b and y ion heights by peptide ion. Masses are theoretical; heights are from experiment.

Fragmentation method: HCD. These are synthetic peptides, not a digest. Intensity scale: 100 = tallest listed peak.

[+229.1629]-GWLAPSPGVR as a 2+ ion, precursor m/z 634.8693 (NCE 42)
175.119: 100 "y1", 274.187: 3 "y2", 287.192: 62 "b1", 331.209: 3 "y3"
428.262: 32 "y4", 473.271: 85 "b2", 515.294: 5 "y5", 586.355: 88 "b3"
612.346: 43 "y6", 657.392: 94 "b4", 683.383: 26 "y7", 754.445: 5 "b5"
796.468: 19 "y8", 841.477: 19 "b6", 982.547: 8 "y9", 995.551: 7 "b8"

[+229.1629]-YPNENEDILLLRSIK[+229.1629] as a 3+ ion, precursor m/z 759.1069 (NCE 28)
366.750: 1 "y4(2+)", 376.276: 12 "y1", 393.234: 42 "b1", 479.834: 1 "y6(2+)"
489.360: 5 "y2", 536.376: 2 "y7(2+)", 576.392: 11 "y3", 592.918: 51 "y8(2+)"
604.329: 2 "b3", 650.432: 13 "y9(2+)", 714.953: 1 "y10(2+)", 732.493: 2 "y4"
733.372: 5 "b4", 771.974: 8 "y11(2+)", 836.496: 5 "y12(2+)", 845.577: 2 "y5"
847.415: 2 "b5", 850.464: 3 "b12(2+)", 893.517: 7 "y13(2+)", 942.044: 100 "y14(2+)"
950.523: 2 "b14(2+)", 958.661: 2 "y6", 976.457: 3 "b6", 1071.745: 3 "y7"
1091.484: 29 "b7", 1184.829: 2 "y8", 1204.568: 7 "b8", 1299.856: 1 "y9"
1317.652: 4 "b9", 1430.736: 2 "b10", 1542.942: 1 "y11"

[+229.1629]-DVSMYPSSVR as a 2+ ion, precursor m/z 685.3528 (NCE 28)
175.119: 97 "y1", 274.187: 9 "y2", 345.197: 99 "b1", 361.219: 5 "y3"
444.266: 53 "b2", 448.251: 3 "y4", 531.298: 21 "b3", 545.304: 42 "y5"
662.338: 60 "b4", 708.367: 26 "y6", 825.401: 100 "b5", 839.408: 13 "y7"
922.454: 2 "b6", 926.440: 39 "y8", 1009.486: 11 "b7", 1025.508: 43 "y9"
1096.518: 15 "b8", 1195.587: 18 "b9"

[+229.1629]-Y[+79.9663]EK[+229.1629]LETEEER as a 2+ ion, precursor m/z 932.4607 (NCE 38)
175.119: 100 "y1", 304.162: 95 "y2", 433.204: 35 "y3", 473.200: 13 "b1"
562.247: 10 "y4", 601.317: 9 "b5(2+)", 602.242: 12 "b2", 631.843: 11 "y8(2+)"
651.841: 2 "b6(2+)", 663.294: 37 "y5", 696.364: 6 "y9(2+)", 716.362: 7 "b7(2+)"
780.884: 10 "b8(2+)", 792.337: 14 "y6", 845.405: 16 "b9(2+)", 905.421: 12 "y7"
959.500: 11 "b3", 1072.584: 8 "b4", 1201.627: 12 "b5", 1262.679: 7 "y8"
1391.722: 4 "y9", 1431.717: 5 "b7", 1560.760: 7 "b8", 1689.802: 10 "b9"

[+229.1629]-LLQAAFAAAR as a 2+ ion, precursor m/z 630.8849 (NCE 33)
175.119: 70 "y1", 246.156: 5 "y2", 317.193: 5 "y3", 343.254: 82 "b1"
388.230: 7 "y4", 456.338: 48 "b2", 535.299: 9 "y5", 584.397: 37 "b3"
606.336: 19 "y6", 655.434: 30 "b4", 677.373: 42 "y7", 726.471: 61 "b5"
805.432: 54 "y8", 873.540: 32 "b6", 918.516: 100 "y9", 944.577: 28 "b7"
1015.614: 32 "b8", 1086.651: 28 "b9"

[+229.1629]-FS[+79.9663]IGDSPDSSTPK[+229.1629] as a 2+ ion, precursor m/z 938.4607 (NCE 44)
376.276: 39 "y1", 377.239: 33 "b1", 473.328: 100 "y2", 574.376: 5 "y3"
661.408: 3 "y4", 748.440: 9 "y5", 960.520: 3 "y7", 1047.552: 4 "y8"

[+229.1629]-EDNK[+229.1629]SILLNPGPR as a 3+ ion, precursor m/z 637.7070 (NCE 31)
175.119: 10 "y1", 272.172: 4 "y2", 359.213: 9 "b1", 426.246: 20 "y4"
473.274: 14 "b4(2+)", 474.240: 56 "b2", 516.790: 19 "b5(2+)", 540.289: 8 "y5"
573.332: 37 "b6(2+)", 588.283: 3 "b3", 629.874: 37 "b7(2+)", 653.373: 11 "y6"
662.419: 9 "y10(2+)", 686.416: 37 "b8(2+)", 719.441: 100 "y11(2+)", 743.438: 87 "b9(2+)"
766.457: 20 "y7", 776.954: 14 "y12(2+)", 791.964: 3 "b10(2+)", 820.475: 20 "b11(2+)"
869.001: 13 "b12(2+)", 966.573: 10 "y9", 1258.741: 1 "b7"

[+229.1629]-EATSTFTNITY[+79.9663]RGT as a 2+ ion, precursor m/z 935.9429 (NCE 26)
333.188: 12 "y3", 359.213: 100 "b1", 430.250: 76 "b2", 531.298: 50 "b3"
576.218: 21 "y4", 618.330: 39 "b4", 677.265: 37 "y5", 719.377: 31 "b5"
790.349: 20 "y6", 847.903: 59 "b12(2+)", 866.446: 38 "b6", 876.414: 62 "b13(2+)"
967.493: 24 "b7", 1005.440: 31 "y8", 1081.536: 19 "b8", 1152.509: 17 "y9"
1194.620: 24 "b9", 1253.556: 10 "y10", 1295.668: 11 "b10", 1340.588: 13 "y11"
1441.636: 12 "y12", 1512.673: 13 "y13"

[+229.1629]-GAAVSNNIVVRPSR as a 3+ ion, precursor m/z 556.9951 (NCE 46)
175.119: 32 "y1", 258.156: 2 "y4(2+)", 262.151: 3 "y2", 287.192: 12 "b1"
307.690: 1 "y5(2+)", 357.224: 2 "y6(2+)", 358.229: 38 "b2", 359.204: 32 "y3"
413.767: 1 "y7(2+)", 429.266: 100 "b3", 515.305: 2 "y4", 528.334: 50 "b4"
571.325: 1 "y10(2+)", 614.373: 3 "y5", 615.366: 26 "b5", 656.378: 2 "y12(2+)"
713.442: 4 "y6", 729.409: 24 "b6", 747.933: 1 "b13(2+)", 843.452: 17 "b7"
940.569: 1 "y8", 956.536: 2 "b8", 1141.644: 1 "y10"

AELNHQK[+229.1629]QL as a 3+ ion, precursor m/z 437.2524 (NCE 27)
132.102: 8 "y1", 201.087: 40 "b2", 441.772: 35 "y5(2+)", 498.793: 35 "y6(2+)"
525.798: 10 "b7(2+)", 555.335: 100 "y7(2+)", 589.828: 13 "b8(2+)", 617.418: 11 "y3"
619.856: 36 "y8(2+)", 745.477: 12 "y4"

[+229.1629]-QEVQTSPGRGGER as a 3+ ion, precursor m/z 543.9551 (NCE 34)
175.119: 100 "y1", 358.229: 21 "b1", 364.694: 16 "y7(2+)", 408.210: 11 "y8(2+)"
418.204: 21 "y4", 458.733: 5 "y9(2+)", 487.271: 68 "b2", 522.763: 5 "y10(2+)"
572.297: 32 "y11(2+)", 586.340: 63 "b3", 606.830: 5 "b9(2+)", 636.818: 21 "y12(2+)"
714.398: 58 "b4", 728.380: 58 "y7", 815.446: 16 "b5", 902.478: 11 "b6"

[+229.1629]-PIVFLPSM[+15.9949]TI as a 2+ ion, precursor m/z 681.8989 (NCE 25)
233.150: 17 "y2", 380.185: 4 "y3", 440.307: 3 "b2", 467.217: 1 "y4"
539.375: 8 "b3", 564.270: 45 "y5", 677.354: 5 "y6", 686.444: 20 "b4"
799.528: 100 "b5", 983.613: 6 "b7", 1130.648: 5 "b8"

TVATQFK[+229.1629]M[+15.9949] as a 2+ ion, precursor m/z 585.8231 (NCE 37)
166.053: 34 "y1", 201.123: 85 "b2", 272.160: 16 "b3", 373.208: 3 "b4"
523.311: 39 "y2", 670.380: 100 "y3", 798.438: 16 "y4", 899.486: 13 "y5"
970.523: 16 "y6"